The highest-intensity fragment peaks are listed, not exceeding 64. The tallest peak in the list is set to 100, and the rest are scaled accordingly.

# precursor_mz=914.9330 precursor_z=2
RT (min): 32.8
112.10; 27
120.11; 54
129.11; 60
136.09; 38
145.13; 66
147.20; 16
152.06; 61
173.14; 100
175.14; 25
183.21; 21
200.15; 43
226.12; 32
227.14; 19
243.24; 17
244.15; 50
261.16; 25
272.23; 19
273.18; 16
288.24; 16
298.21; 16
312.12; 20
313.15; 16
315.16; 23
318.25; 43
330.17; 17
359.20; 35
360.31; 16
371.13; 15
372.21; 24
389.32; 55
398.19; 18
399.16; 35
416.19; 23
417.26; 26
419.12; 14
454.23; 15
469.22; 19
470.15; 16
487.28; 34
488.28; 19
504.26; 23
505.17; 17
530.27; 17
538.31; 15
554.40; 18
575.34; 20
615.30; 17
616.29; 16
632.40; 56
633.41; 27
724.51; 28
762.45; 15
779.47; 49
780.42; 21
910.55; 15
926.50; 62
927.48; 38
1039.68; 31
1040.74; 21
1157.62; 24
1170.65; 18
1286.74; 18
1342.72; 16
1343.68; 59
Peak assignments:
147.20,y1 +K
389.32,y3 +NK
504.26,y4 +D
575.34,y5 +A
632.40,y6 +G
779.47,y7 +F
926.50,y8 +F
1039.68,y9 +I
1170.65,y10 +M
1342.72,y12 +GD
173.14,b2 +TA
244.15,b3 +A
372.21,b4 +Q
487.28,b5 +D
129.11,y1-H2O
615.30,y6-NH3
762.45,y7-NH3
226.12,b3-H2O
469.22,b5-H2O
145.13,a2
120.11,immonium F
633.41,y6 13C
780.42,y7 13C
927.48,y8 13C
1040.74,y9 13C
Shortlist: {"TAAQDGDMIFFGADNKK": 0.99}
Elemental formula: C79H121N21O27S; Cleavages seen: 13 of 16; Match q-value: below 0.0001; Organism: Escherichia coli; Stretches of unproven order: T1-A2, G6-D7, N15-K16

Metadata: Organism of origin: Escherichia coli. Sample conditions: material: cell pellet; medium: Mueller-Hinton II broth; time: overnight culture. Digestion: trypsin. Precursors were fragmented using HCD; instrument: Orbitrap Fusion Lumos. Fragment masses are of low resolution, good to about 0.5 m/z.